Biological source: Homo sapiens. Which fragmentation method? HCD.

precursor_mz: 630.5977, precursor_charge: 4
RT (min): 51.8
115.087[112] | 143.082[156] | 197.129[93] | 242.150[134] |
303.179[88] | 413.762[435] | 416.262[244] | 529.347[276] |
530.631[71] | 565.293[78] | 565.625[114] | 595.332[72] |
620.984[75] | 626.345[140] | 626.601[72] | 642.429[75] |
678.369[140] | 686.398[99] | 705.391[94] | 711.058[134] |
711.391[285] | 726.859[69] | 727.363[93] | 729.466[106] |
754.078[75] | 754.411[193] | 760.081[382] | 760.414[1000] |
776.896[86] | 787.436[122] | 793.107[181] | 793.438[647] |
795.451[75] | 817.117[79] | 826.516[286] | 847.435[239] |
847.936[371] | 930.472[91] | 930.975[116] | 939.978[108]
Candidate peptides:
1. AAVFVSHLHADHHTGLPSILLQR (90%)
Modifications: none
Elemental formula: C114H179N35O30
Calculated mass: 2518.3557 Da
Mass error: +2.4 ppm
Matched intensity: 71%
Bonds covered: 10 of 22
Organism: Homo sapiens
Precursor neutral mass: 2518.362 Da
Order not shown by the fragments: V5-D11, H12-L16, Q22-R23
Fragment ions:
m/z 115.09: a2
m/z 143.08: b2
m/z 242.15: b3
m/z 303.18: y2
m/z 413.76: y7^2+
m/z 416.26: y3
m/z 529.35: y4
m/z 565.29: b16^3+
m/z 565.63: b16^3+ isotope
m/z 626.35: precursor-17^4+
m/z 626.60: precursor-17^4+ isotope
m/z 642.43: y5
m/z 686.40: y12^2+
m/z 711.06: y19^3+
m/z 711.39: y19^3+ isotope
m/z 729.47: y6
m/z 760.08: y20^3+
m/z 760.41: y20^3+ isotope
m/z 793.11: y21^3+
m/z 826.52: y7
m/z 847.44: b16^2+
m/z 847.94: b16^2+ isotope
m/z 930.47: b18-18^2+
m/z 930.98: b18-18^2+ isotope